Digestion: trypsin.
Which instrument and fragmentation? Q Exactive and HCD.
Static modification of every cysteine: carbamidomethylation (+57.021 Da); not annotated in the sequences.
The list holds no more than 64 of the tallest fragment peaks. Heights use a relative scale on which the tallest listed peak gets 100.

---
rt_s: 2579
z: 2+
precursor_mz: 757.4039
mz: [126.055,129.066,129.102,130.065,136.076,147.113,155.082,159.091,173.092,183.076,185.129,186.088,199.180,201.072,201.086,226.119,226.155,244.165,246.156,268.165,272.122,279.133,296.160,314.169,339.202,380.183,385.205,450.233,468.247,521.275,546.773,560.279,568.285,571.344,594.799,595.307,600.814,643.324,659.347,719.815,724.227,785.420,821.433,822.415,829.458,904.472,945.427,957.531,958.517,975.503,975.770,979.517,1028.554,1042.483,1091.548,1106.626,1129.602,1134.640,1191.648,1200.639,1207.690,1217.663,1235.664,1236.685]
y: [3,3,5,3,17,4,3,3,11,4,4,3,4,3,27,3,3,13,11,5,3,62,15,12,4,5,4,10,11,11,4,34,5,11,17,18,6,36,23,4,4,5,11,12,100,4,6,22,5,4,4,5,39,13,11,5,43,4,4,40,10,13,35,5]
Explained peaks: 136.076 (Y immonium) | 173.092 (a2) | 183.076 (b2-H2O) | 185.129 (int(AL)) | 201.086 (b2) | 226.119 (int(QP)) | 279.133 (y2) | 296.160 (b3-H2O) | 314.169 (b3) | 380.183 (y3) | 385.205 (b4) | 468.247 (b5-H2O) | 600.814 (y11 2+) | 829.458 (y7) | 957.531 (y8) | 1028.554 (y9) | 1106.626 (a11) | 1129.602 (y10) | 1134.640 (b11) | 1200.639 (y11) | 1217.663 (b12-H2O) | 1235.664 (b12)
Best match: EALATAQPRPVTPY, 99%
Chemical formula: C68H108N18O21; Theoretical neutral mass: 1512.7936 Da; Precursor mass error: -0.3 ppm; Share of listed intensity explained: 58%; Backbone bonds with an ion: 8 of 13; Order not shown by the fragments: E1-A2, P8-V11, P13-Y14